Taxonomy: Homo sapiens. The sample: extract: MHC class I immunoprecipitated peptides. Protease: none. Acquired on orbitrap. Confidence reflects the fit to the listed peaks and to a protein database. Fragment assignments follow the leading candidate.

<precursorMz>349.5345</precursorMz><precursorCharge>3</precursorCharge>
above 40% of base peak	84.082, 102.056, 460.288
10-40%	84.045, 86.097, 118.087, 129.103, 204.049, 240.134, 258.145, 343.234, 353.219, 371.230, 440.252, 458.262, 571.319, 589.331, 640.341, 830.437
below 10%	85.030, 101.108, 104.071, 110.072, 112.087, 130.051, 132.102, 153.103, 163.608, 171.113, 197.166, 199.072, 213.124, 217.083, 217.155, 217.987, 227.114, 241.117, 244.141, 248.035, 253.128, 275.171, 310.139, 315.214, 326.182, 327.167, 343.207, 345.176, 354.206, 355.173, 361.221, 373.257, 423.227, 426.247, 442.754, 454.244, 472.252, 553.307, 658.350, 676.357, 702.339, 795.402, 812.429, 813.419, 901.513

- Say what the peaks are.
  m/z 118.09: y1
m/z 217.16: y2
m/z 373.26: y3
m/z 460.29: y4
m/z 589.33: y5
m/z 676.36: y6
m/z 258.15: b2
m/z 371.23: b3
m/z 458.26: b4
m/z 830.44: b7
m/z 571.32: y5-H2O
m/z 658.35: y6-H2O
m/z 240.13: b2-H2O
m/z 241.12: b2-NH3
m/z 353.22: b3-H2O
m/z 354.21: b3-NH3
m/z 440.25: b4-H2O
m/z 812.43: b7-H2O
m/z 813.42: b7-NH3
m/z 101.11: a1
m/z 343.23: a3
m/z 199.07: int. SE-H2O
m/z 217.08: int. SE
m/z 244.14: int. SR
m/z 343.21: int. SRV
m/z 472.25: int. ESRV
m/z 84.05: imm E-H2O
m/z 84.08: imm K-NH3
m/z 86.10: imm L/I
m/z 102.06: imm E
m/z 112.09: imm R-NH3

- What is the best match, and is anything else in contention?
  KEISESRVV
Estimated confidence: confident

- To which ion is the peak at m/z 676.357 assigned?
  m/z 676.357: y6, the last 6 residues (SESRVV), charge 1+.

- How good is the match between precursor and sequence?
  The m/z calculates to 349.5329, so the error is +4.7 ppm.

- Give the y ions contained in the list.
  y1, y2, y3, y4, y5 and y6.